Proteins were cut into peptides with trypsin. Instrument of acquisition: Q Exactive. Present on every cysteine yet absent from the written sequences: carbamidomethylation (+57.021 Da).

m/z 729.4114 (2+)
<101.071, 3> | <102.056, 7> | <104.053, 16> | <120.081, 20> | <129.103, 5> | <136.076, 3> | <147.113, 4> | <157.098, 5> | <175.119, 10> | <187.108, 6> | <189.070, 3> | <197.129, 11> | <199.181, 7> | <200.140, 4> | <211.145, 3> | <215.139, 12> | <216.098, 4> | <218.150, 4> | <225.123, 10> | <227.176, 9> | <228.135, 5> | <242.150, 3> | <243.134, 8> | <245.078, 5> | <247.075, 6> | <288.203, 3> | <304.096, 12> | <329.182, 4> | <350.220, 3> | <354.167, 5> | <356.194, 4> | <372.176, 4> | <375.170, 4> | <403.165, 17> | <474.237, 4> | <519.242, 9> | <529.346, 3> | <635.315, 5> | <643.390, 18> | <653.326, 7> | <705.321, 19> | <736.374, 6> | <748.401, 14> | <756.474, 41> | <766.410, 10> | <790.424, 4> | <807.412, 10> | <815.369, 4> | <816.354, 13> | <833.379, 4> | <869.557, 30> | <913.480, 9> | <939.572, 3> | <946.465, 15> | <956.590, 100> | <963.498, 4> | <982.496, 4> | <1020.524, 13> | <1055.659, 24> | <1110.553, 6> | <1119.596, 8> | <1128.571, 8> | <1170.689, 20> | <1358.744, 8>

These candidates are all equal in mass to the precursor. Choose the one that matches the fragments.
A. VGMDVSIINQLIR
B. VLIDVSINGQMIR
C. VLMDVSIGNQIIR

Choice A, VGMDVSIINQLIR. Compare the matched b and y ions: 12 for A, 3 for B and 5 for C.

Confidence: 99%
Annotation: immonium Q (101.07), immonium M (104.05), a2 (129.10), b2 (157.10), y1 (175.12), int(VS) (187.11), int(GM) (189.07), int(II-CO) (199.18), int(IN-CO) (200.14), int(II) (227.18), int(IN) (228.14), int(QL) (242.15), int(MD) (247.08), y2 (288.20), int(GMD) (304.10), int(INQ) (356.19), a4 (375.17), b4 (403.17), y4 (529.35), y5 (643.39), y6 (756.47), y7 (869.56), y8-NH3 (939.57), y8 (956.59), y9 (1055.66), y10 (1170.69), y12 (1358.74)
Further peaks fit a co-eluting peptide: LVHTDSIFSQIIQWGDEAK, charge 3, m/z 729.71; its peaks: y1 (147.11), y2 (218.15), b3 (350.22), y5 (519.24), b6 (653.33), y6 (705.32), b7 (766.41), y7 (833.38), b8 (913.48), y8 (946.47), b10 (1128.57)